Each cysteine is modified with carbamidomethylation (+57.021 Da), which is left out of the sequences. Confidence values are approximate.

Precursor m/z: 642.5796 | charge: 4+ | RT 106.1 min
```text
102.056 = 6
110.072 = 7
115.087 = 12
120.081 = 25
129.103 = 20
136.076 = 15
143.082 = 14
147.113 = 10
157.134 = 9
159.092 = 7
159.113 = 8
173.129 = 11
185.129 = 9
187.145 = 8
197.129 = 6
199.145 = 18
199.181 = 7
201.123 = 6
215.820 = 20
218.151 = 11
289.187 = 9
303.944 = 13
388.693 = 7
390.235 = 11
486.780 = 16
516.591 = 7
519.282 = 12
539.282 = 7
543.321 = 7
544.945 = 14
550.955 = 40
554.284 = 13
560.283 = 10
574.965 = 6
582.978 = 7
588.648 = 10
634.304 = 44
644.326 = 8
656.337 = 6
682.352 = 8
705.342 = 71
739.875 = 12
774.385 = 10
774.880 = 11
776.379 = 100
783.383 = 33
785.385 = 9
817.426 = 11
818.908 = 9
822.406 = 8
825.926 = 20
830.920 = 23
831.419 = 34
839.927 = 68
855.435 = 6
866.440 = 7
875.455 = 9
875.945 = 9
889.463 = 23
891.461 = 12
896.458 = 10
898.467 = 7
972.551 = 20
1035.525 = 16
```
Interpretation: none found
Neutral mass: 2566.289 Da

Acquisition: The sample derives from Mus musculus. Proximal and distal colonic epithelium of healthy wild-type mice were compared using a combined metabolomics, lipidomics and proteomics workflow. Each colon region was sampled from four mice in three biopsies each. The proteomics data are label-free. Sample conditions: genotype: wild type; health: healthy. Protease: trypsin. The fragmentation method was HCD, and the measurements were made on Q Exactive HF-X.